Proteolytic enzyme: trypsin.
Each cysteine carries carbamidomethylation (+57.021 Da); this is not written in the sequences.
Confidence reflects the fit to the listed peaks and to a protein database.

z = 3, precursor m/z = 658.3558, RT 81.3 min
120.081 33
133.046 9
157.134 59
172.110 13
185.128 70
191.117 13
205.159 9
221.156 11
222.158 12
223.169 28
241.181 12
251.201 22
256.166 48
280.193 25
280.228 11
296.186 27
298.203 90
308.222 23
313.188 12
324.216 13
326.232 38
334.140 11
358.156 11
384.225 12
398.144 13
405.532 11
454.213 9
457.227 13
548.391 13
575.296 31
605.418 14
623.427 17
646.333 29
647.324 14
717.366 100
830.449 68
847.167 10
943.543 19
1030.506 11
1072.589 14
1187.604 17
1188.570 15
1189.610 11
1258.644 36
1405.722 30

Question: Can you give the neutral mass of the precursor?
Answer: Neutral mass = 3 × (m/z − 1.00728) = 1972.046 Da.

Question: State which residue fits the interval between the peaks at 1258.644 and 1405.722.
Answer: Delta = 147.078; match: phenylalanine (F) (residue mass 147.068).

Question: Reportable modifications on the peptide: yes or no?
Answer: Yes. What should be reported: deamidation on Q10.

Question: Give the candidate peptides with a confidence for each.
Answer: IAALQAFADQ(+0.98)LIAAGHYAK - 98%

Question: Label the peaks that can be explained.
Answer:
120.081,F immonium
157.134,a2
185.128,b2
256.166,b3
313.188,ALQ internal
334.140,FAD internal
384.225,AALQ internal
575.296,y5
646.333,y6
717.366,y7
830.449,y8
943.543,y9
1030.506,b10
1072.589,y10
1187.604,y11
1258.644,y12
1405.722,y13